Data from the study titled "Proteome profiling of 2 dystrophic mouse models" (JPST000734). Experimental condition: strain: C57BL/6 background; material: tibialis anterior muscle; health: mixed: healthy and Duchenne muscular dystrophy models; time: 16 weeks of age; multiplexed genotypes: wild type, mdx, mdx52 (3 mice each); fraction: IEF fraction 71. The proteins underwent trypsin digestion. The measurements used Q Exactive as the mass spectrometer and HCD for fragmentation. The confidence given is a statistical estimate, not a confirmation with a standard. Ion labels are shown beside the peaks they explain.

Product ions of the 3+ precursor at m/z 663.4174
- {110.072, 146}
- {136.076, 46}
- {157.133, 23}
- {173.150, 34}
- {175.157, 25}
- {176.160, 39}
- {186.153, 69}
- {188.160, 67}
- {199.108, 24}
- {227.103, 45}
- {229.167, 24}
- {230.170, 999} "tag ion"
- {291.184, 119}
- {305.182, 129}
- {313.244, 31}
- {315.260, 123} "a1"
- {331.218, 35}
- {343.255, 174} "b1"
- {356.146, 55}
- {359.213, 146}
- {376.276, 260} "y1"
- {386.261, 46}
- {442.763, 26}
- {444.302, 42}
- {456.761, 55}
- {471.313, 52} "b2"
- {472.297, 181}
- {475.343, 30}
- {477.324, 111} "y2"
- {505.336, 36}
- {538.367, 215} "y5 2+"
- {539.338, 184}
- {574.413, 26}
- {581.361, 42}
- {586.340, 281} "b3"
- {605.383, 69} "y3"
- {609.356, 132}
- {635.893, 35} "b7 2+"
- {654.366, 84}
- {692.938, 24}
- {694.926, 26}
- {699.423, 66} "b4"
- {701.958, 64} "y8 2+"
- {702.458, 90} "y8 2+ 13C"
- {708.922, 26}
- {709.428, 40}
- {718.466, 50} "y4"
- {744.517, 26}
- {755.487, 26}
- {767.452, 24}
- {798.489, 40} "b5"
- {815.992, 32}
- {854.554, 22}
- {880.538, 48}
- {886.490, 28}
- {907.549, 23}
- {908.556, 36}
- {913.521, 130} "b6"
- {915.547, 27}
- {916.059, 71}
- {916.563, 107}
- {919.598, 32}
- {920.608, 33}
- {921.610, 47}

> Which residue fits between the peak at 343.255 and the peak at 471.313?
The difference is 128.058, which corresponds to glutamine (Q), residue mass 128.059.

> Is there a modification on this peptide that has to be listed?
Yes. What should be reported: a TMT 6/10/11-plex tag on the N-terminus, a TMT 6/10/11-plex tag on K7 and a TMT 6/10/11-plex tag on K11.

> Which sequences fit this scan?
[TMT6plex]-LQDLVDK[TMT6plex]LQTK[TMT6plex] - firm, 99%

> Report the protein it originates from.
Myosin-4 (Myh4, Q5SX39), residues 1868 to 1878.

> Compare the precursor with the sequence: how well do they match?
The error is +0.9 ppm relative to the theoretical m/z of 663.4168.

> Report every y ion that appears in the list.
y1, y2, y3, y4, y5 and y8.